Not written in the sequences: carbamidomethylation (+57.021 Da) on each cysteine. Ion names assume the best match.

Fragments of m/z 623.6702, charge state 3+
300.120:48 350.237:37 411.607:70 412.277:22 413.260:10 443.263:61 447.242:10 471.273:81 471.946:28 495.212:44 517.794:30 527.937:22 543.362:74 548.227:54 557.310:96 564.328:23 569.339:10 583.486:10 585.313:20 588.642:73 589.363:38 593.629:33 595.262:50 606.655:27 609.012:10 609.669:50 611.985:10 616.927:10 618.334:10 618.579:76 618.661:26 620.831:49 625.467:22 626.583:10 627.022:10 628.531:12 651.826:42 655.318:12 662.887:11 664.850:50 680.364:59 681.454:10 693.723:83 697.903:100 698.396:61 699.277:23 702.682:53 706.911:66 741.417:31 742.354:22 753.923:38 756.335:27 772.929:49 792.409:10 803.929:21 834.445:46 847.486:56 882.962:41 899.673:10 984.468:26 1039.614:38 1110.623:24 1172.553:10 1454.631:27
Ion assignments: 350.237 (y6(2+)) | 443.263 (y8(2+)) | 543.362 (y5) | 564.328 (y10(2+)) | 655.318 (b12-17(2+)) | 697.903 (y13-17(2+)) | 742.354 (b7) | 984.468 (b9) | 1110.623 (y10-17)
Top candidate: AQEEAGRLEADRLAALR
Chance of being right: 0.90
Alternative assignments: none in contention
Modifications: none | Chemical formula: C77H133N27O27 | Calculated monoisotopic mass: 1867.9864 Da | Explained intensity: 16% | Measured neutral mass: 1867.989 Da | Order not fixed by the main ion series: A1-R7, L8-E9, A10-D11, L13-R17

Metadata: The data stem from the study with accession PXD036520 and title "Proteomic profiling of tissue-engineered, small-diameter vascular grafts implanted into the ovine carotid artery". Sample species: Ovis aries. Tissue homogenised in T-PER with protease inhibitors, acetone precipitation, urea, DTT/iodoacetamide, trypsin digestion, stage-tip desalting; label-free shotgun UHPLC-MS/MS on timsTOF Pro. Peptides were produced with trypsin as the protease. MS instrument: timsTOF Pro.